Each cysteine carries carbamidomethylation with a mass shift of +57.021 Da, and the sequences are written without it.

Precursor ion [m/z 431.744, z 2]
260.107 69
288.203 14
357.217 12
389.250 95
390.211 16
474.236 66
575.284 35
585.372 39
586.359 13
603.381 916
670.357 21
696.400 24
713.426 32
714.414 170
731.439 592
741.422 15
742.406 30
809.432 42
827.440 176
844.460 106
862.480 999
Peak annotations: y2 +LR at 288.20 | y3 +T at 389.25 | y4 +K(hib) at 603.38 | y6 +AG at 731.44 | b3 +MAG at 260.11 | b4 +K(hib) at 474.24 | b5 +T at 575.28 | y4-H2O at 585.37 | y4-NH3 at 586.36 | y6-H2O at 713.43 | y6-NH3 at 714.41 | y6-H2O^2+ at 357.22 | b6-H2O at 670.36 | parent at 862.48
Suggested sequence: MAGK(hib)TLR
Assignment confidence: very likely
Formula: C36H67N11O11S
Theoretical neutral mass: 861.4742 Da
Matched intensity: 88%
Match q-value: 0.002
Source protein: Titin (Ttn, A2ASS6)
Residues: 16906-16912
Taxon: Mus musculus
Observed mass: 861.473 Da
Residues whose order the peaks leave open: A2-G3, L6-R7

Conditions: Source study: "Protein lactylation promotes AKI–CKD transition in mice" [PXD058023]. Species sampled: Mus musculus. Experimental condition: material: kidney. Cleaved with trypsin. The instrument used was timsTOF Pro. Multiply charged fragments may be listed at their singly charged m/z, since the data were charge-deconvoluted.